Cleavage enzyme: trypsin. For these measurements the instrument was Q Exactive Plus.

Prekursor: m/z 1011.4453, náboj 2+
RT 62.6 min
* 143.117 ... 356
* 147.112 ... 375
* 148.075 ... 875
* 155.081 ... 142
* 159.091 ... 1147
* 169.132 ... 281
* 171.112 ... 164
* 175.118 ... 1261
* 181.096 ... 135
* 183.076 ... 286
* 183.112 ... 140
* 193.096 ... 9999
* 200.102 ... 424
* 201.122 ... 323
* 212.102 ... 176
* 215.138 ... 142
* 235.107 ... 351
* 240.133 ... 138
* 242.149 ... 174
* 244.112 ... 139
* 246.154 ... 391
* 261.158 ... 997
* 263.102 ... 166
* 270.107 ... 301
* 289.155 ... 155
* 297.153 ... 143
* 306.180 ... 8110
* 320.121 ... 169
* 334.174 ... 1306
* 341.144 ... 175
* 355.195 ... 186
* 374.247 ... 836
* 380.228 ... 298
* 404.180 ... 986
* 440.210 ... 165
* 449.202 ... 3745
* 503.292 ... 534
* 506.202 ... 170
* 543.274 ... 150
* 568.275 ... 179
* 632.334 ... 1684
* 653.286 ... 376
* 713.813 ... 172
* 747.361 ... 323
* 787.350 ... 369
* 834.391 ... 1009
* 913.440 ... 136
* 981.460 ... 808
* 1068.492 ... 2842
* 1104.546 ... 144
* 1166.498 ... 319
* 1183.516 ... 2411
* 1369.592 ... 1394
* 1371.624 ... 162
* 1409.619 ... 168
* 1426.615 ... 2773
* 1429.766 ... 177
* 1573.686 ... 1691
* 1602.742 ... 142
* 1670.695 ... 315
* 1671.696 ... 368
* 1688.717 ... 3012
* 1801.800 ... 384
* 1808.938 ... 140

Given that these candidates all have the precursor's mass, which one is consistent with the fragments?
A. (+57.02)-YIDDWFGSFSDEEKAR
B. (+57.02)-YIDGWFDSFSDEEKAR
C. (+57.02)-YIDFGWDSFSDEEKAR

(+57.02)-YIDFGWDSFSDEEKAR, choice C.

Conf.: good, 85%
Ions assigned:
175.118,y1
246.154,y2
374.247,y3
503.292,y4
632.334,y5
747.361,y6
834.391,y7
981.460,y8
1068.492,y9
1183.516,y10
1369.592,y11
1426.615,y12
713.813,y12++
1573.686,y13
787.350,y13++
1688.717,y14
1801.800,y15
334.174,b2
449.202,b3
653.286,b5
1166.498,y10-NH3
1670.695,y14-H2O
1671.696,y14-NH3
193.096,a1
306.180,a2
235.107,int. SF
263.102,int. DF
320.121,int. DFG
506.202,int. DFGW
159.091,immonium W